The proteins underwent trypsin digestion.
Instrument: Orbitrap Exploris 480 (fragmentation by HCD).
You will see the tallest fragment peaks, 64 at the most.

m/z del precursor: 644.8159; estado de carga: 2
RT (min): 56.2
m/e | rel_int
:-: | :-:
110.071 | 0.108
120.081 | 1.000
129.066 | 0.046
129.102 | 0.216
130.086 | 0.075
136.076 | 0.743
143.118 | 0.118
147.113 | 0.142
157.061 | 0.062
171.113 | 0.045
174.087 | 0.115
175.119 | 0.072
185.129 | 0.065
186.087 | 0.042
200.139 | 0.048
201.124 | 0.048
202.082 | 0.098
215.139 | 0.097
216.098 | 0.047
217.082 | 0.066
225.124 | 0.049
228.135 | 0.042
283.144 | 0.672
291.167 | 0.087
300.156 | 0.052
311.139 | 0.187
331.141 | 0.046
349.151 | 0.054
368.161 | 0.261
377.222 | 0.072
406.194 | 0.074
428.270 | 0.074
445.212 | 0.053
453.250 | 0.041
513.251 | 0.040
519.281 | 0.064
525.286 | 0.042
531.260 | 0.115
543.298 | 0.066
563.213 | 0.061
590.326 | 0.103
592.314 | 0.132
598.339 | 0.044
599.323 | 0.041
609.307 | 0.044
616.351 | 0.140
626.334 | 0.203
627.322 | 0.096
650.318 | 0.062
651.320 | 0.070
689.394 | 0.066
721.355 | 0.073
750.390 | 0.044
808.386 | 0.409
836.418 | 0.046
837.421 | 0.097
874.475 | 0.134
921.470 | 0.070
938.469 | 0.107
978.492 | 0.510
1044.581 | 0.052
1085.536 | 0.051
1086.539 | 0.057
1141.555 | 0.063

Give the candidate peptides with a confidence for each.
  FYGISESQMVK (almost certain)

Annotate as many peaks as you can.
120.081 [immonium F], 129.102 [y1-H2O], 130.086 [y1-NH3], 136.076 [immonium Y], 143.118 [internal GI-CO], 147.113 [y1], 171.113 [internal GI], 201.124 [internal IS], 216.098 [internal SQ], 217.082 [internal SE], 283.144 [a2], 311.139 [b2], 368.161 [b3], 377.222 [y3], 592.314 [y5], 721.355 [y6], 808.386 [y7], 921.470 [y8], 978.492 [y9], 1141.555 [y10]
Probable co-eluting peptide: NSFTSVMIDGSK/2 at m/z 643.31, with 202.082 [b2], 291.167 [y3], 349.151 [b3], 406.194 [y4], 519.281 [y5], 650.318 [y6], 836.418 [y8]